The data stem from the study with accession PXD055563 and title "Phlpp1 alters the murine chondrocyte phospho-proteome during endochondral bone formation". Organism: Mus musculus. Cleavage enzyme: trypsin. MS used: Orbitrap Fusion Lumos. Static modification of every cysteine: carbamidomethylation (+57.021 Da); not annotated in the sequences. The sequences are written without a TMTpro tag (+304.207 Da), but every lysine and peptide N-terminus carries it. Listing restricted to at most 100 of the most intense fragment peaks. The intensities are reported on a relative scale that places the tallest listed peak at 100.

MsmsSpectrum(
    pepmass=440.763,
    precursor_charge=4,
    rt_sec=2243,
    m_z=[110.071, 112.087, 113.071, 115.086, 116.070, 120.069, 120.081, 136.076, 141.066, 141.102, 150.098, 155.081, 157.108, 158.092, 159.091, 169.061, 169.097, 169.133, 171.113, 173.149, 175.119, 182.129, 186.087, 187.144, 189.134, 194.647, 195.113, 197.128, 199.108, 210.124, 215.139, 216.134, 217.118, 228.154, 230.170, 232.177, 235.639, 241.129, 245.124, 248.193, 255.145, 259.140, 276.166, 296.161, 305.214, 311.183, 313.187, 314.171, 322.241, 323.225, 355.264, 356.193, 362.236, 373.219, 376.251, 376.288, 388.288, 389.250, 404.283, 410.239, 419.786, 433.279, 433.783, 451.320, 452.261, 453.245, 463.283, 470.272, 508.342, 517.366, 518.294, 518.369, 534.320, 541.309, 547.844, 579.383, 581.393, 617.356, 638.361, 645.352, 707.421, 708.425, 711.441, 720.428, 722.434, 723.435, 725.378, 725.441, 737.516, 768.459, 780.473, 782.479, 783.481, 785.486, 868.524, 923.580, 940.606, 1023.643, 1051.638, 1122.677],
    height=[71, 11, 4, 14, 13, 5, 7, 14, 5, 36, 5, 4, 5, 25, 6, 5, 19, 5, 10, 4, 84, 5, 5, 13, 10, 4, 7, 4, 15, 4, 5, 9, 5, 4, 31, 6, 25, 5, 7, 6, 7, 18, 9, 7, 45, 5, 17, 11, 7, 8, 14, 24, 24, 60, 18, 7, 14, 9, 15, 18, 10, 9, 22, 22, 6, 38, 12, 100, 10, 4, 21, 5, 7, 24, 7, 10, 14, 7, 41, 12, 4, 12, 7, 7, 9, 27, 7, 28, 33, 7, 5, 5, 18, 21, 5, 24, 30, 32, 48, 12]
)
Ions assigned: [(175.119, "y1"), (276.166, "y2"), (373.219, "y3"), (470.272, "y4"), (235.639, "y4^2"), (541.309, "y5"), (638.361, "y6"), (737.516, "b1"), (433.783, "b2^2"), (923.580, "b3"), (1051.638, "b4"), (1122.677, "b5"), (157.108, "y1-H2O"), (158.092, "y1-NH3"), (259.140, "y2-NH3"), (356.193, "y3-NH3"), (452.261, "y4-H2O"), (453.245, "y4-NH3"), (1023.643, "a4"), (296.161, "int(PPT)"), (112.087, "Imm-R-NH3"), (305.214, "tag ion")]
Sequence: KEGQAPAPPTR
Assignment confidence: 0.99
PTMs: only the fixed ones | Elemental formula: C65[13C]14H132N18[15N]4O22 | Calculated monoisotopic mass: 1759.0238 Da | Bonds covered: 10 of 10 | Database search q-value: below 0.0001 | Organism: Mus musculus | Residues whose order the peaks leave open: none